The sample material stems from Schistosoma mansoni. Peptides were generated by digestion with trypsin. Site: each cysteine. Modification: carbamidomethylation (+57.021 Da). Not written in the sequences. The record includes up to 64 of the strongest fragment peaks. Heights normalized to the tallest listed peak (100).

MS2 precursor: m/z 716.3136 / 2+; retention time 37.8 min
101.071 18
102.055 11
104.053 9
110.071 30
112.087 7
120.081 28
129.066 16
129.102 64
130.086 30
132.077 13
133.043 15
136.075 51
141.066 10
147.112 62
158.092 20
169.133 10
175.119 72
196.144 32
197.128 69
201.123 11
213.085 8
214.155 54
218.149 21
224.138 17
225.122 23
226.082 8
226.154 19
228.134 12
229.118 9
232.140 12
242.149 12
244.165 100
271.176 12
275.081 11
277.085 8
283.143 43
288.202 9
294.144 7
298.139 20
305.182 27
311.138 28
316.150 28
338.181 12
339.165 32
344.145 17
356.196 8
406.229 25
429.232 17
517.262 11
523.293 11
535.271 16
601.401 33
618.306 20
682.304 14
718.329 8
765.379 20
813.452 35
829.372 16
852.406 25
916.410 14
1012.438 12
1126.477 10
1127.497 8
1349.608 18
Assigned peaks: y1 +K (147.112), y2 +A (218.149), y3 +S (305.182), y4 +T (406.229), y5 +E (535.271), y6 +M[Oxidation] (682.304), y7 +F (829.372), y8 +S (916.410), b2 +QL (242.149), b3 +N (356.196), y1-H2O (129.102), y1-NH3 (130.086), y2-NH3 (201.123), y5-H2O (517.262), y6-CH4SO (618.306), y7-CH4SO (765.379), y8-CH4SO (852.406), y9-CH4SO (1012.438), y10-CH4SO (1126.477), b2-H2O (224.138), b2-NH3 (225.122), b3-H2O (338.181), b3-NH3 (339.165), a1 (101.071), a2 (214.155), imm. E (102.055), imm. M (104.053), imm. F (120.081), imm. C(cam) (133.043)
Putative peptide: QLNCSFM[Oxidation]ETSAK
P(correct): 99%
Other candidates: nothing close
Elemental formula: C58H94N16O22S2
Theoretical neutral mass: 1430.6170 Da
Precursor error: -3.0 ppm
Share of listed intensity explained: 44%
Backbone bonds with an ion: 10 of 11
Taxon: Schistosoma mansoni
Observed mass: 1430.613 Da
Stretches of unproven order: Q1-L2